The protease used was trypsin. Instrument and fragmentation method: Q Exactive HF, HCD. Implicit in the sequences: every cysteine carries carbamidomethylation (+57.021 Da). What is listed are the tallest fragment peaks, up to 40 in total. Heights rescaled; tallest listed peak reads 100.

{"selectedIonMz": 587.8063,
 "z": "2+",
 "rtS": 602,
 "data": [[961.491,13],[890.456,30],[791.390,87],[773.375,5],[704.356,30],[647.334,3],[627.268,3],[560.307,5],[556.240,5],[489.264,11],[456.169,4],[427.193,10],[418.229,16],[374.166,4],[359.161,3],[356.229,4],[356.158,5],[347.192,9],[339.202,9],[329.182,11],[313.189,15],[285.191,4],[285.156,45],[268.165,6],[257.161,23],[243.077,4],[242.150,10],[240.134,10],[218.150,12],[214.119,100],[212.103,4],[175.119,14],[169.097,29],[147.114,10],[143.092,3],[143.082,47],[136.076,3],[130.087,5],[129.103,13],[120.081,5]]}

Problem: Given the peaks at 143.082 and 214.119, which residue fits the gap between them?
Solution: Measured gap 71.037 versus residue mass 71.037: a match to alanine (A).

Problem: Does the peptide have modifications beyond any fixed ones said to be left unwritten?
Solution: Modifications to report: none.

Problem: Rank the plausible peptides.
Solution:
1. AAAAVSGSAAAEAK 99%

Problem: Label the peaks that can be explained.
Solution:
  129.103 y1-H2O
  130.087 y1-NH3
  143.082 b2
  147.114 y1
  214.119 b3
  218.150 y2
  242.150 int AAV
  257.161 a4
  285.156 b4
  313.189 int AAAV
  329.182 y3-H2O
  347.192 y3
  418.229 y4
  489.264 y5
  560.307 y6
  647.334 y7
  704.356 y8
  773.375 y9-H2O
  791.390 y9
  890.456 y10
  961.491 y11

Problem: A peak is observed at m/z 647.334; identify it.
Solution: m/z 647.334 is y7: the last 7 residues (SAAAEAK), charge 1+.

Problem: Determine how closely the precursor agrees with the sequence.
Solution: The expected m/z is 587.8068, making the error -0.8 ppm.

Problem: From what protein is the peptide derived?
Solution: Attractin (ATRN, O75882), residues 86 to 99.

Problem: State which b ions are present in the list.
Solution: b2, b3 and b4.